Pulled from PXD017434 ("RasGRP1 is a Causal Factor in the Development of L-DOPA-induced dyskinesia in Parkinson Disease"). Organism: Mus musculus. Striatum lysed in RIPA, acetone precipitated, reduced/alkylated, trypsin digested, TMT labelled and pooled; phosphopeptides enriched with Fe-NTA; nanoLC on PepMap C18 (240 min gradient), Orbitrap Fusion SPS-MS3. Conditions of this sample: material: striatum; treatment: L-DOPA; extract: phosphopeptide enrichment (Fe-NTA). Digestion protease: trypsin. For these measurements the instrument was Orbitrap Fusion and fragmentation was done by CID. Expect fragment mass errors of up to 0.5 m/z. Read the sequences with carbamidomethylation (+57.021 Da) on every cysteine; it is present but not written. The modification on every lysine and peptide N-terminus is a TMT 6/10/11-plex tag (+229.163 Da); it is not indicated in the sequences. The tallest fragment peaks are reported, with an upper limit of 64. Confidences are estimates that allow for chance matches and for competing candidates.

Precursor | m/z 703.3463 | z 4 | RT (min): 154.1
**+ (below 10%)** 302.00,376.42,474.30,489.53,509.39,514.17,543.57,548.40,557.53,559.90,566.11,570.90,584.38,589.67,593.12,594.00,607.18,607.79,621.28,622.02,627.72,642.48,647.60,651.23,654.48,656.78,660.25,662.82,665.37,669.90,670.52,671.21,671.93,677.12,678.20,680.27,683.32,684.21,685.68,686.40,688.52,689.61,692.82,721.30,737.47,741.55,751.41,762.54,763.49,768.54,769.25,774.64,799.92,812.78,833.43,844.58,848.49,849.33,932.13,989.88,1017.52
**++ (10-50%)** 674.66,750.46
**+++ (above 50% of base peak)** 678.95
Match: FGNVDADS[Phospho]PVEETIQDHSALK
Confidence: near certain
Modified residues: phosphorylation on S8
Molecular formula: C113[13C]8H191N28[15N]2O44P
Explained intensity: 47%
Cleavages seen: 7 of 20
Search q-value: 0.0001
Source protein: DmX-like protein 2 (Dmxl2, Q8BPN8)
Residues: 1281-1301
Protein's organism: Mus musculus
Order taken from the database: F1-N3, V4-D5, S8-V10, E11-A19
Peaks accounted for: y1 at 376.42, y2 at 489.53, b3 at 548.40, b11-98^2+ at 671.93, precursor-98^4+ at 678.95, y11^2+ at 750.46, b5 at 762.54, b5 13C at 763.49, b6 at 833.43, y14^2+ at 932.13, b8-98 at 1017.52